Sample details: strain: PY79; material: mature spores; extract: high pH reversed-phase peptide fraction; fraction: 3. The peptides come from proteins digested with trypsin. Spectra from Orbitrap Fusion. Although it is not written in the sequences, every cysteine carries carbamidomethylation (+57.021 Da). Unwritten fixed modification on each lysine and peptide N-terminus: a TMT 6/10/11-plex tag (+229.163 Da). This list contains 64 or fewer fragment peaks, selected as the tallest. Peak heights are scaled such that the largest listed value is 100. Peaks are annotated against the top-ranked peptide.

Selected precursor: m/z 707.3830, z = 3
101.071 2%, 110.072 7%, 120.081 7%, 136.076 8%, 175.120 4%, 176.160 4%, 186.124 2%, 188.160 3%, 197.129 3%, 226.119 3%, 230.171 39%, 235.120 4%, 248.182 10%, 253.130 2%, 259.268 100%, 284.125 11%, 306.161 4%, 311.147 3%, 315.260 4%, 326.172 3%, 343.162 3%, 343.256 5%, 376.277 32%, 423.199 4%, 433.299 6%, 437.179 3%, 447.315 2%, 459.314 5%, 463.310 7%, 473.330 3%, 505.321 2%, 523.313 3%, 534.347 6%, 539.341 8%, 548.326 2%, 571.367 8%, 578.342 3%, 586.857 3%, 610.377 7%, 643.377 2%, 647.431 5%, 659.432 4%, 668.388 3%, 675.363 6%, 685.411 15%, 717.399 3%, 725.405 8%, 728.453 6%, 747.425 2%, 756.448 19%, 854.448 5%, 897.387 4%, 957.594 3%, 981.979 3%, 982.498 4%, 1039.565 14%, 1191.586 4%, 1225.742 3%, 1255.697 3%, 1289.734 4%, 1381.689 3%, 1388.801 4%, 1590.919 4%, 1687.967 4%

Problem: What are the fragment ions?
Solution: 376.277: y1 +K | 539.341: y2 +Y | 610.377: y3 +A | 725.405: y4 +D | 854.448: y5 +E | 343.256: b1 +L | 571.367: b3 +LD | 685.411: b4 +N | 756.448: b5 +A | 1039.565: b8 +PAD | 668.388: b4-NH3 | 315.260: a1 | 728.453: a5 | 284.125: internal PAD | 343.162: internal LDN | 101.071: Q immonium | 136.076: Y immonium | 230.171: intact tag

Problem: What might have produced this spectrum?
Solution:
1. LLDNAPADVQEDAYK - very high

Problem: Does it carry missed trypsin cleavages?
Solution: No.

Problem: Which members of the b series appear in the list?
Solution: b1, b3, b4, b5 and b8.